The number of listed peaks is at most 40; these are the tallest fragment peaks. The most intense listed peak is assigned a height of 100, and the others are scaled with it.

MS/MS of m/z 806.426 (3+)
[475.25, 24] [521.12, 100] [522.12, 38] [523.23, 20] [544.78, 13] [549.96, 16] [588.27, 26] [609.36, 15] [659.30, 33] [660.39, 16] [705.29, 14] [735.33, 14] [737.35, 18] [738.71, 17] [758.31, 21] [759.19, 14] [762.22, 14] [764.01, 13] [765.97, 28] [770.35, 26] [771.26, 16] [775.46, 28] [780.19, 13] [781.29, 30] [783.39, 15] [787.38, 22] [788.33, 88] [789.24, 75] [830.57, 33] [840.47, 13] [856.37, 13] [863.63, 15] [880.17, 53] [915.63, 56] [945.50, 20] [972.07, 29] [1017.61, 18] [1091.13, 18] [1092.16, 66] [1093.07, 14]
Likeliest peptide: (tmtpro)-LEAAVTQAEQQGEVALNDAR - probable
Modified residues: a TMTpro tag on the N-terminus
Calculated mass: 2416.2519 Da
Intensity explained: 43%
Bonds covered: 8 of 19
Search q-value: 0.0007
Precursor neutral mass: 2416.256 Da
Peak labels: y4 = 475.25 | y5 = 588.27 | y6 = 659.30 | y7 = 758.31 | b5 = 788.33 | b7 = 1017.61 | b11++ = 737.35 | b12++ = 765.97 | b13++ = 830.57 | b14++ = 880.17 | b15++ = 915.63 | b16++ = 972.07 | b5-H2O = 770.35 | y6 isotope = 660.39 | b5-H2O isotope = 771.26

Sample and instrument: The sample comes from Homo sapiens. The sample: material: retina (macular punch inferior to fovea); mixed in multiplex: post-mortem interval 12 h and 18 h, 7 donors; fraction: high pH fraction 17% acetonitrile. Protease: trypsin. Instrument used: Orbitrap Eclipse. Fragmentation used: CID. The fragment scans are low resolution (about ±0.5 m/z).